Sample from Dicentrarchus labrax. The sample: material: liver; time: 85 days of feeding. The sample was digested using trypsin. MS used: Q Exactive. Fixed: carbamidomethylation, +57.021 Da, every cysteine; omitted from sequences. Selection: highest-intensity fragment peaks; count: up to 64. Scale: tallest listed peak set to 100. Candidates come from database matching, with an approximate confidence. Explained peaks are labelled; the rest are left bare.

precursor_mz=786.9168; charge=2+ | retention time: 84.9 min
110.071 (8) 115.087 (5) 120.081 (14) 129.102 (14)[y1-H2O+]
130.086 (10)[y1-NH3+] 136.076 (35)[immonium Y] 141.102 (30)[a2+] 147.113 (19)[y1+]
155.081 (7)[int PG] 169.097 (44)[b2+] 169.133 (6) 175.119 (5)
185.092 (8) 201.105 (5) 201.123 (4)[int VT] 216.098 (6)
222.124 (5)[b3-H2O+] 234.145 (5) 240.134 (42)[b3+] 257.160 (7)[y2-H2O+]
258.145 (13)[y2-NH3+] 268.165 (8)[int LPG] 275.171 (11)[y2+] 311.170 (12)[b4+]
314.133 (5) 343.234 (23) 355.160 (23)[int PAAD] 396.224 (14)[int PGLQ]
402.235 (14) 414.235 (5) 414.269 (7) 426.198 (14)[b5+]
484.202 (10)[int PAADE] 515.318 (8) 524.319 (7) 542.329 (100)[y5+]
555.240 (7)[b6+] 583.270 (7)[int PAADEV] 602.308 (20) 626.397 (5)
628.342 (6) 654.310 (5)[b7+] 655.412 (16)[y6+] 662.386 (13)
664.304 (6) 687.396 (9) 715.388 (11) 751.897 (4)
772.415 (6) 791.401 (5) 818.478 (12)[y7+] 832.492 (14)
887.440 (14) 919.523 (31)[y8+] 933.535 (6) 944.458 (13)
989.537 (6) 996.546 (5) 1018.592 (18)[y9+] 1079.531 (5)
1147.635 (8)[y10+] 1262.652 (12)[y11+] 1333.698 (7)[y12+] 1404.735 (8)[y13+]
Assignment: APAADEVTYLPGLQK, probability 0.99
Modifications: none | Precursor error: -0.3 ppm | Share of listed intensity explained: 67% | Bonds covered: 11 of 14 | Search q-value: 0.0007 | Cleavage: one end was not made by the enzyme | Order not shown by the fragments: A1-P2, P11-L13